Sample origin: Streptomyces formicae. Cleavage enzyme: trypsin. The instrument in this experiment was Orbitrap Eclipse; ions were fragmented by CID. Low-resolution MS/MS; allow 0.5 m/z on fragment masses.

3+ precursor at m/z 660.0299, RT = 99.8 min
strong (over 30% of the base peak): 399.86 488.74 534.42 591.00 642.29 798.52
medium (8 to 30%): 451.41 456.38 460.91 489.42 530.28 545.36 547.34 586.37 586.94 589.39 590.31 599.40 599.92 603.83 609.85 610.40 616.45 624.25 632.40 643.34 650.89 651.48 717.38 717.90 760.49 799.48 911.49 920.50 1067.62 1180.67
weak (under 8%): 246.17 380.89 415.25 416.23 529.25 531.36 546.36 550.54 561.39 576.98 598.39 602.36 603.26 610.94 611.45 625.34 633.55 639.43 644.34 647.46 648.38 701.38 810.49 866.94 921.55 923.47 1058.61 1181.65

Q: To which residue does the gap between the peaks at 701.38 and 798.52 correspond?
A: Delta = 97.14; match: proline (P) (residue mass 97.05).

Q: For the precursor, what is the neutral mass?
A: 1977.068 Da, obtained as 3 × (m/z − 1.00728).

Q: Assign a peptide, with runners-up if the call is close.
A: {"[+304.2071]-AGDVLC[+57.0215]FLPGVGEIAR": "near certain, 99%"}

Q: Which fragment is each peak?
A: 246.17 [y_2]; 399.86 [y_8++]; 415.25 [b_2-H2O]; 456.38 [y_9++]; 460.91 [b_6++]; 530.28 [b_3-H2O or y_10++]; 534.42 [b_7++]; 545.36 [y_5]; 546.36 [y_5 13C]; 591.00 [b_8++]; 609.85 [y_11++]; 639.43 [b_9++]; 647.46 [b_4]; 701.38 [y_7]; 717.38 [b_11++]; 760.49 [b_5]; 798.52 [y_8]; 799.48 [y_8 13C]; 810.49 [b_13++]; 866.94 [b_14++]; 911.49 [y_9]; 920.50 [b_6]; 1058.61 [y_10]; 1067.62 [b_7]; 1180.67 [b_8]; 1181.65 [b_8 13C]

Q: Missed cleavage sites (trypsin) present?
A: No, none.

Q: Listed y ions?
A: y2, y5, y7, y8, y9, y10 and y11.

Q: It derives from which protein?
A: ATP-dependent RNA helicase (KY5_1954, A0A291Q5T5), residues 238 to 253.

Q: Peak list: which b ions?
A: b4, b5, b6, b7, b8, b9, b11, b13 and b14.